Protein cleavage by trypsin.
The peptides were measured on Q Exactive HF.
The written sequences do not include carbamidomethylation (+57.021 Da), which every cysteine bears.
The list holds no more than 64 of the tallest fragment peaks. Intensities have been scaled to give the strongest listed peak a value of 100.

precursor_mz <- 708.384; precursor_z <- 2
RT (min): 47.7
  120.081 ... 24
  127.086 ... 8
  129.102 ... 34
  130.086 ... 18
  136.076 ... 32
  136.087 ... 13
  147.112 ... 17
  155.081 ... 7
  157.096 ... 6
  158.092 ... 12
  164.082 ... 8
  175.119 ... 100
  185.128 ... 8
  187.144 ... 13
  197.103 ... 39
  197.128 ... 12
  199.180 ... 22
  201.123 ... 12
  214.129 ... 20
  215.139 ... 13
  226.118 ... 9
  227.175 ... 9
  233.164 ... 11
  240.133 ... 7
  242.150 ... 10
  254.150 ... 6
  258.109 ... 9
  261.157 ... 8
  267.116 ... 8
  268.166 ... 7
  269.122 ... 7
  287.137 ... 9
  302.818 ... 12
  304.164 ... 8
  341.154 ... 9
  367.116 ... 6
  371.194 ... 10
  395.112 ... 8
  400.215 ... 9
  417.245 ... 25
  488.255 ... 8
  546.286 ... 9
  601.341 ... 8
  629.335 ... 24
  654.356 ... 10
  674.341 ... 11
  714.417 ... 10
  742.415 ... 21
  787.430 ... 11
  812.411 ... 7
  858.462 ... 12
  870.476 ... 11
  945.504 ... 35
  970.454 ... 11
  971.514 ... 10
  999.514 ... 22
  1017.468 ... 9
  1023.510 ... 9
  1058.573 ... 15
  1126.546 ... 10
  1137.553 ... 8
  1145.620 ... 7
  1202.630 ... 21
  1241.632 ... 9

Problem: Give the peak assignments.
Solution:
175.119: y1 +R
304.164: y2 +E
417.245: y3 +L
546.286: y4 +E
674.341: y5 +Q
787.430: y6 +I
858.462: y7 +A
945.504: y8 +S
1058.573: y9 +L
1145.620: y10 +S
1202.630: y11 +G
214.129: b2 +GR
629.335: b7
742.415: b8 +I
870.476: b9 +Q
999.514: b10 +E
1241.632: b12 +LE
158.092: y1-NH3
287.137: y2-NH3
400.215: y3-NH3
197.103: b2-NH3
341.154: b4-NH3
601.341: a7
185.128: int AI
201.123: int SL
242.150: int IQ
258.109: int QE
371.194: int IQE

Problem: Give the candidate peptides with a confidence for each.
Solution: GRGSLSAIQELER
Confidence: very strong
Other candidates: -

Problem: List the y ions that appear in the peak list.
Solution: y1, y2, y3, y4, y5, y6, y7, y8, y9, y10 and y11.

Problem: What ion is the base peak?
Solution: Peak at m/z 175.119, assigned y1: the last residue (R), charge 1+.

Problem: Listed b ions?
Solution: b2, b7, b8, b9, b10 and b12.

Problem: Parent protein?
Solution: Orotate phosphoribosyltransferase (pyrE, B4F0W4, Proteus mirabilis), residues 160 to 172.